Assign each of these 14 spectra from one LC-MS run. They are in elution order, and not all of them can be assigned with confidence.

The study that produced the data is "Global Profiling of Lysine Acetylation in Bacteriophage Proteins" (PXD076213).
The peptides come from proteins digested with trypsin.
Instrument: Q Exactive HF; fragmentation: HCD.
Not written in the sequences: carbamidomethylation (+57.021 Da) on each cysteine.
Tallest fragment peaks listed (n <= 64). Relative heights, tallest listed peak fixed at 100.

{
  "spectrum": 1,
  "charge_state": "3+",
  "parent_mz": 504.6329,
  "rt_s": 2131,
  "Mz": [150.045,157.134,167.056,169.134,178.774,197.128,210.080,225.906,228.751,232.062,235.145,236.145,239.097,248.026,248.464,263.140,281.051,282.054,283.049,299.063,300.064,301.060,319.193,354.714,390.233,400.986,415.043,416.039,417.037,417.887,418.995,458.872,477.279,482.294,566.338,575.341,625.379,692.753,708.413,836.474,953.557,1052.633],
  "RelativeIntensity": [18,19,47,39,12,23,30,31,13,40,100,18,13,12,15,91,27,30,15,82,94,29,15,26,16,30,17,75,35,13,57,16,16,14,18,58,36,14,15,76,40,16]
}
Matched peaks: 625.379 (y5), 953.557 (y8), 477.279 (y8++), 1052.633 (y9), 575.341 (y10++), 263.140 (b2), 566.338 (y10-H2O++), 235.145 (a2)
Candidate: VYVPVTNLHLISR with an M+1 precursor [strong]
Modified residues: none
Stretches of unproven order: V1-Y2, T6-L8, H9-R13

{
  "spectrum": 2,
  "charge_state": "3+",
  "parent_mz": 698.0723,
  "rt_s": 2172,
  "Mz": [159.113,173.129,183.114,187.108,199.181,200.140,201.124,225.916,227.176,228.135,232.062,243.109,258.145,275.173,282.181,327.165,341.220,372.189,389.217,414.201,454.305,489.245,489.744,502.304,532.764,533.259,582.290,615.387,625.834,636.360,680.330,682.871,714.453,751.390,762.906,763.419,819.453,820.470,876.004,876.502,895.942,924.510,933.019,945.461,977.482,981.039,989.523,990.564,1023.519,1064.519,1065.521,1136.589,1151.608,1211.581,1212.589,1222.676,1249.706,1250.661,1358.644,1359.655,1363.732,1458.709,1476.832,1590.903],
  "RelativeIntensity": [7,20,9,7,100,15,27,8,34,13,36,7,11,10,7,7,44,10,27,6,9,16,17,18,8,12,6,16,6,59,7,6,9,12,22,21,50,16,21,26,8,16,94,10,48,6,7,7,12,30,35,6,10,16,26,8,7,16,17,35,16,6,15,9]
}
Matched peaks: 275.173 (y2), 389.217 (y3), 502.304 (y4), 615.387 (y5), 714.453 (y6), 762.906 (y13++), 819.453 (y14++), 876.004 (y15++), 933.019 (y16++), 227.176 (b2), 341.220 (b3), 454.305 (b4), 1249.706 (b11), 1476.832 (b13), 258.145 (y2-NH3), 372.189 (y3-NH3), 924.510 (y16-NH3++), 981.039 (y17-NH3++), 199.181 (a2), 200.140 (IN-CO internal), 228.135 (IN internal), 243.109 (NQ internal), 414.201 (EGQV internal), 876.502 (y15++ isotope)
Candidate: LINLLERPNEGQVIINQK with an M+1 precursor [very strong]
Modified residues: none
Stretches of unproven order: E6-G11, Q17-K18

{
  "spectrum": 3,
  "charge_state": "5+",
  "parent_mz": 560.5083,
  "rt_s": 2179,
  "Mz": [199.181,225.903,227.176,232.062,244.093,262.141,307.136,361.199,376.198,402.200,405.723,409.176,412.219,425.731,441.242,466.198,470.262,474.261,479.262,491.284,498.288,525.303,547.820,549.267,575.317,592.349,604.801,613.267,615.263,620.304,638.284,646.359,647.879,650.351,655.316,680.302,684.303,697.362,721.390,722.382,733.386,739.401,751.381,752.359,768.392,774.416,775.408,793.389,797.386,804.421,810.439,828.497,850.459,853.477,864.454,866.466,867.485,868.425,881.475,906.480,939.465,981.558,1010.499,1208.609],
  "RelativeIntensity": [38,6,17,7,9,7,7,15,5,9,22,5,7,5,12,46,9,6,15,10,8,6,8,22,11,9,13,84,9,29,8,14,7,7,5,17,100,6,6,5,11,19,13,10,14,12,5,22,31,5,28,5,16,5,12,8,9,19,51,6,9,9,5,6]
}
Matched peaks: 981.558 (y10), 491.284 (y10++), 547.820 (y11++), 647.879 (y13++), 498.288 (y15+++), 751.381 (b6), 376.198 (b6++), 850.459 (b7), 425.731 (b7++), 474.261 (b8++), 810.439 (y17-NH3++), 620.304 (b5-H2O), 733.386 (b6-H2O)
Candidate: SYHHILVPVDGSPTSLIAVNHAASLAK with an M+1 precursor [moderate]

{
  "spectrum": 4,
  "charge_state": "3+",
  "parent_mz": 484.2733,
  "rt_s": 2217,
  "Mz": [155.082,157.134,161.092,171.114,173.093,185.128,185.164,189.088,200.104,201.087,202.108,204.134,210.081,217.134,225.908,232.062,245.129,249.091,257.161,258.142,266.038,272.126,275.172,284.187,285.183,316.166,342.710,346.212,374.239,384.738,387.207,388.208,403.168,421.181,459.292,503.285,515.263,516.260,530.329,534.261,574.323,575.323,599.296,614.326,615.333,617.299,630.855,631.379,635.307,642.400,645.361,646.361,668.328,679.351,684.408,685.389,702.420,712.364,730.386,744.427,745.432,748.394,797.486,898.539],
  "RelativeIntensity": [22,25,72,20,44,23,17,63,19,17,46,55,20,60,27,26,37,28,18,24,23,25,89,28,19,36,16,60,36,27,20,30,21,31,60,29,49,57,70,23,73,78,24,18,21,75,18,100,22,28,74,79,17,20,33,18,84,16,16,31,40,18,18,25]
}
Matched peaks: 275.172 (y2), 346.212 (y3), 459.292 (y4), 530.329 (y5), 631.379 (y6), 702.420 (y7), 249.091 (b2), 421.181 (b4), 534.261 (b5), 635.307 (b6), 748.394 (b7), 257.161 (y2-H2O), 258.142 (y2-NH3), 684.408 (y7-H2O), 685.389 (y7-NH3), 342.710 (y7-H2O++), 797.486 (y8-H2O), 898.539 (y9-H2O), 403.168 (b4-H2O), 617.299 (b6-H2O), 730.386 (b7-H2O)
Candidate: TM(+15.99)TAITLATALAQK with an M+1 precursor [very strong]
Modified residues: oxidation on M2
Stretches of unproven order: T1-M2, T3-A4, Q13-K14

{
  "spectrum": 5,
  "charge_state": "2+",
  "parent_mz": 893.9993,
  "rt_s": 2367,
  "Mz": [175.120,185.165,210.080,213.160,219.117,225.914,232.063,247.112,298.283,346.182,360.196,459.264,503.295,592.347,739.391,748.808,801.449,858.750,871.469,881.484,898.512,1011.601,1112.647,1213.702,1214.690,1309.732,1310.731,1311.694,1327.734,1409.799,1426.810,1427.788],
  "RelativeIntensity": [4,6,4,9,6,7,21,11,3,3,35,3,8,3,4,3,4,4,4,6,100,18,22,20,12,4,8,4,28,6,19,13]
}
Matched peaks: 175.120 (y1), 503.295 (y5), 898.512 (y9), 1011.601 (y10), 1112.647 (y11), 1213.702 (y12), 1327.734 (y13), 1426.810 (y14), 213.160 (b2), 360.196 (b3), 459.264 (b4), 881.484 (y9-NH3), 1309.732 (y13-H2O), 871.469 (b8-NH3), 185.165 (a2), 219.117 (VM(+15.99)-CO internal), 247.112 (VM(+15.99) internal), 346.182 (VM(+15.99)V internal), 1310.731 (y13-H2O isotope)
Candidate: IVM(+15.99)VNTTLPANIGSALR with an M+1 precursor [very strong]
Modified residues: oxidation on M3
Stretches of unproven order: I1-V2, P9-I12, G13-L16

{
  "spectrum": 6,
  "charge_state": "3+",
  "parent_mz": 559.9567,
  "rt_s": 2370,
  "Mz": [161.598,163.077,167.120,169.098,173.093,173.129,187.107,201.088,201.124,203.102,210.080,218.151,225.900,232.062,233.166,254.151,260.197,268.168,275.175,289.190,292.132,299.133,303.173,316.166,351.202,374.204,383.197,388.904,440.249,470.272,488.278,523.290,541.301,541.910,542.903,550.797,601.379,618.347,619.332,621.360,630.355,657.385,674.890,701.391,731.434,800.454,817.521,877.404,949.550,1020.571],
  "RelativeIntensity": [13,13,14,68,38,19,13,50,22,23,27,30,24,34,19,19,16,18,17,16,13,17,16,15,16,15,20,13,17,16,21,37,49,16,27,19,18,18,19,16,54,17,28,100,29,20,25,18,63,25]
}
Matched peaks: 218.151 (y2), 289.190 (y3), 488.278 (y5), 630.355 (y7), 701.391 (y8), 351.202 (y8++), 800.454 (y9), 201.088 (b2), 877.404 (b8), 201.124 (y2-NH3), 383.197 (b4-H2O), 173.093 (a2)
Candidate: AELSFAEEVAAAQAAAK with an M+1 precursor [strong]
Modified residues: none
Stretches of unproven order: A1-E2, L3-E8, Q13-A14, A16-K17

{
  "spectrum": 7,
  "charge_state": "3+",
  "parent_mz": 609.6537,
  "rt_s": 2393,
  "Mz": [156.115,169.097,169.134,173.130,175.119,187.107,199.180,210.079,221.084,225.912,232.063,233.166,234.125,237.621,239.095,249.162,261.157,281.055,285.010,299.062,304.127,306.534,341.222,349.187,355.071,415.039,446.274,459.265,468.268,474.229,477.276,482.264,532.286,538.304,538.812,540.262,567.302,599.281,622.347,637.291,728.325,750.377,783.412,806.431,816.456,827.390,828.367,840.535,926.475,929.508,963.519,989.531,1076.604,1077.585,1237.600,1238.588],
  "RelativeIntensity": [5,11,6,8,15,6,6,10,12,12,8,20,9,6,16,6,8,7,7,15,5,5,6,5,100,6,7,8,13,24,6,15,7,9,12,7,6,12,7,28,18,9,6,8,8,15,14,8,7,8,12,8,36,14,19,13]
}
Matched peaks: 175.119 (y1), 349.187 (y3), 599.281 (y5), 728.325 (y6), 827.390 (y7), 926.475 (y8), 783.412 (y15++), 532.286 (b5)
Candidate: LM(+15.99)SALPIGTVVESYSSR with an M+1 precursor [strong]
Modified residues: oxidation on M2
Stretches of unproven order: L1-M2, S3-L5, P6-T9, S13-Y14

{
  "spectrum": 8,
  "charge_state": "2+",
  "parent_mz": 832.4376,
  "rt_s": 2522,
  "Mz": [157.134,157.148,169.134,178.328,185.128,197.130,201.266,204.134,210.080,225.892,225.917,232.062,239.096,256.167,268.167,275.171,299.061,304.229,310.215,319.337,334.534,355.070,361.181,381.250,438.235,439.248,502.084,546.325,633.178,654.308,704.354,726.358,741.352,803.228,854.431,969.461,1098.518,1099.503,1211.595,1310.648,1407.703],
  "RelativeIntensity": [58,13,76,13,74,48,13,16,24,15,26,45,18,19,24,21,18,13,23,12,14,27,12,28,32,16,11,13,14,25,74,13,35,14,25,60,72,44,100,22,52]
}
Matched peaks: 204.134 (y2), 275.171 (y3), 438.235 (y4), 654.308 (y6), 741.352 (y7), 854.431 (y8), 969.461 (y9), 1211.595 (y11), 1310.648 (y12), 1407.703 (y13), 704.354 (y13++), 185.128 (b2), 256.167 (b3), 157.134 (a2), 169.134 (PV-CO internal), 197.130 (PV internal), 268.167 (APV internal), 310.215 (PVL internal), 381.250 (IAPV internal)
Candidate: AIAPVLEDLSSEYAGK with an M+1 precursor [very strong]
Modified residues: none
Stretches of unproven order: A1-I2, L6-E7, S11-E12, G15-K16

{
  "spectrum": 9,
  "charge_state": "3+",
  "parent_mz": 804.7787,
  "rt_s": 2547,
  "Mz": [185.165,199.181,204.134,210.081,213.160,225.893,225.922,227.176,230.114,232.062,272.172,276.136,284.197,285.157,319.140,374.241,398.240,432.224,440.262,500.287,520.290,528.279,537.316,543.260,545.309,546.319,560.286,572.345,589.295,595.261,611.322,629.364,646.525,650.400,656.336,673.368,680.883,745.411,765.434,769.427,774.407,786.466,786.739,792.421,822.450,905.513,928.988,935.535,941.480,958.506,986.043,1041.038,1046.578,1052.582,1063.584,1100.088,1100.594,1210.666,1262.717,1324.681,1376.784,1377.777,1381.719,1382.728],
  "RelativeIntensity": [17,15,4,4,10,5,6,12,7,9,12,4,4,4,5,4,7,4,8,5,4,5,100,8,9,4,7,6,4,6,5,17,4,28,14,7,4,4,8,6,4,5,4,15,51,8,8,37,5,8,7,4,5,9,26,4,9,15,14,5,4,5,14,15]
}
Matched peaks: 204.134 (y2), 374.241 (y4), 572.345 (y6), 629.364 (y7), 792.421 (y8), 905.513 (y9), 1052.582 (y10), 1262.717 (y12), 928.988 (y18++), 1100.088 (y21++), 213.160 (b2), 1041.038 (y20-NH3++), 185.165 (a2), 1100.594 (y21++ isotope)
Candidate: VLTQLGASQHNPLFLYGPTGLGK with an M+1 precursor [very strong]
Modified residues: none
Stretches of unproven order: V1-L2, T3-L5, G6-N11, P12-L13, P18-T19, G20-L21, G22-K23

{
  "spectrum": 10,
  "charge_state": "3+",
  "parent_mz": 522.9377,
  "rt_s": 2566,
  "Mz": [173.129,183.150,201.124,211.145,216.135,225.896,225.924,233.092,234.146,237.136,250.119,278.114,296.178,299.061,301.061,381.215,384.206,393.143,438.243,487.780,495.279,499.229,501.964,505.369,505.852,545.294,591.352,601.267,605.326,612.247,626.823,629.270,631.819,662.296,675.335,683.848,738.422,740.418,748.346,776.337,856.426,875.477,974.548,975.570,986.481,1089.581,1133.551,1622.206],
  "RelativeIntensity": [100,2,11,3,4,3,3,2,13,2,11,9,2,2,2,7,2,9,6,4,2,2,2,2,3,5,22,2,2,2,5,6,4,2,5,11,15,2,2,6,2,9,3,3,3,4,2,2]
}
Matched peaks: 234.146 (y2), 381.215 (y3), 591.352 (y5), 296.178 (y5++), 738.422 (y6), 875.477 (y7), 438.243 (y7++), 974.548 (y8), 487.780 (y8++), 1089.581 (y9), 545.294 (y9++), 626.823 (y10++), 683.848 (y11++), 201.124 (b2), 216.135 (y2-H2O), 675.335 (y11-NH3++), 173.129 (a2), 183.150 (PL-CO internal), 211.145 (PL internal), 237.136 (VH internal), 250.119 (NY-CO internal), 278.114 (NY internal), 384.206 (VHF internal), 393.143 (NYD internal), 499.229 (DVHF internal)
Candidate: SLNYDVHFPLFSK [very strong]
Modified residues: none
Precursor error: +2.2 ppm
Specificity: one end was not made by the enzyme
Stretches of unproven order: S1-L2, P9-L10, S12-K13

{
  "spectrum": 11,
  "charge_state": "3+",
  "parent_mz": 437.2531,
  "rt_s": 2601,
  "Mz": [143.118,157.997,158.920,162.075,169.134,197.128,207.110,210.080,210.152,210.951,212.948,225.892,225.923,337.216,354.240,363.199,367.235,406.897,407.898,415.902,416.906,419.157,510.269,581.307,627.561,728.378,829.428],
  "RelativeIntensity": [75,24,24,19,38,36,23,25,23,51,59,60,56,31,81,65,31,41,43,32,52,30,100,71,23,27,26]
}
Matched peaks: 363.199 (y3), 510.269 (y4), 581.307 (y5), 728.378 (y6), 829.428 (y7), 367.235 (b4), 143.118 (a2)
Candidate: VAPVLTFAFTSR with an M+1 precursor [very strong]
Modified residues: none
Stretches of unproven order: V1-V4, T10-R12

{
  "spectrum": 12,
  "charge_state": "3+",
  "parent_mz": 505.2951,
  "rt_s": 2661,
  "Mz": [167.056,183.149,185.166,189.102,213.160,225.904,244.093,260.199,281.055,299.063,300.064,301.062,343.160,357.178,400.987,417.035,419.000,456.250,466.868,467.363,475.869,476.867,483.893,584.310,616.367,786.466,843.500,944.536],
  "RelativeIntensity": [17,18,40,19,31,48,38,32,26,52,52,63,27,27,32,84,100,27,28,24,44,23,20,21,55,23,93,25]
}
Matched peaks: 260.199 (y2), 616.367 (y5), 786.466 (y7), 843.500 (y8), 944.536 (y9), 213.160 (b2), 456.250 (b4), 185.166 (a2), 343.160 (VDQ internal), 357.178 (DQL internal)
Candidate: IVDQLTGGIDQLLK with an M+1 precursor [very strong]
Modified residues: none
Stretches of unproven order: I1-V2, D3-Q4, G8-I9, D10-L12, L13-K14

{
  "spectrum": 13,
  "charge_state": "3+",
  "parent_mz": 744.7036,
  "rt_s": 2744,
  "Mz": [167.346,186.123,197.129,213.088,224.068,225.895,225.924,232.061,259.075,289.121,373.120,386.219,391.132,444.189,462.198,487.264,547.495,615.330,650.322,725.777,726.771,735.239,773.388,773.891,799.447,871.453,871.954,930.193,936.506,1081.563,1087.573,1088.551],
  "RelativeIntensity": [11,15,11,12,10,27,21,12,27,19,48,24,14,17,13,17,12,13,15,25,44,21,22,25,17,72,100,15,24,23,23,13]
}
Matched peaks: 386.219 (y4), 487.264 (y5), 615.330 (y6), 799.447 (y8), 936.506 (y9), 773.388 (y14++), 871.453 (y16++), 391.132 (b3), 213.088 (b2-CH4SO), 259.075 (b2-H2O), 373.120 (b3-H2O), 773.891 (y14++ isotope), 871.954 (y16++ isotope)
Candidate: EM(+15.99)NVPVFFDVTHALQTPGGR with an M+1 precursor [strong]
Modified residues: oxidation on M2
Stretches of unproven order: E1-N3, P5-V6, F7-T11, A13-L14, P17-R20

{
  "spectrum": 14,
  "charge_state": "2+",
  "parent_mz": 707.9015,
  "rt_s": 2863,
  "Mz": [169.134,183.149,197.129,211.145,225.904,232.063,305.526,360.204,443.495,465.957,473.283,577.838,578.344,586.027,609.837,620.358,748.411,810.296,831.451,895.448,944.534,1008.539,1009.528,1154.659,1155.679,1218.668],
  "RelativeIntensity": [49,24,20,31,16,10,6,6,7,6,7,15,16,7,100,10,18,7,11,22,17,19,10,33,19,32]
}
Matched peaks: 360.204 (y3), 473.283 (y4), 620.358 (y5), 748.411 (y6), 895.448 (y7), 1008.539 (y8), 1218.668 (y10), 609.837 (y10++), 197.129 (b2), 831.451 (y7-CH4SO), 944.534 (y8-CH4SO), 577.838 (y10-CH4SO++), 169.134 (a2), 183.149 (PL-CO internal), 211.145 (PL internal), 578.344 (y10-CH4SO++ isotope)
Candidate: PVPLLM(+15.99)QFLANR [very strong]
Modified residues: oxidation on M6
Precursor error: +5.8 ppm
Stretches of unproven order: P1-V2, P3-L4, A10-R12